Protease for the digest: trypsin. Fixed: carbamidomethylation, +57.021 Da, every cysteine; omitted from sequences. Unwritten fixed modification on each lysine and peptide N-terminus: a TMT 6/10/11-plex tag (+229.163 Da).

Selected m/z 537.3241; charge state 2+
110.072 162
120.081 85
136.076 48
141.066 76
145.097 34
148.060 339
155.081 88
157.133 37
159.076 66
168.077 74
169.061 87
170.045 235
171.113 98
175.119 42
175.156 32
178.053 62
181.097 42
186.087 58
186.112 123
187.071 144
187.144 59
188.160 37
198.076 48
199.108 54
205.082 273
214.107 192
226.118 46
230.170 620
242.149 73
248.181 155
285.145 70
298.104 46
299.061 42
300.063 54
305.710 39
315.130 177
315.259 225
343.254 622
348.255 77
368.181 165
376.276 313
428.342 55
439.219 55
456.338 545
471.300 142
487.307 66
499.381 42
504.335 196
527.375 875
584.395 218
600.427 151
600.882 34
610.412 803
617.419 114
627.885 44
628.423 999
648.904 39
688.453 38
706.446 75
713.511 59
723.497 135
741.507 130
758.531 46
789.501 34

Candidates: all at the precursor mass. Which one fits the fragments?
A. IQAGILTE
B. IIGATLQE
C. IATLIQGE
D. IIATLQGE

Option D, IIATLQGE.

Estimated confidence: 0.99
Peak assignments: b_4 = 628.423, b_3 = 527.375, b_4-H2O = 610.412, b_1 = 343.254, cleaved tag = 230.170, b_2 = 456.338, y_1 = 148.060, y_2 = 205.082, a_1 = 315.259, y_3-H2O = 315.130, a_4 = 600.427, y_2-H2O = 187.071, b_5-H2O = 723.497, b_5 = 741.507, internal-LQ = 242.149, a_5 = 713.511, internal-QG = 186.087, a_2 = 428.342, a_3 = 499.381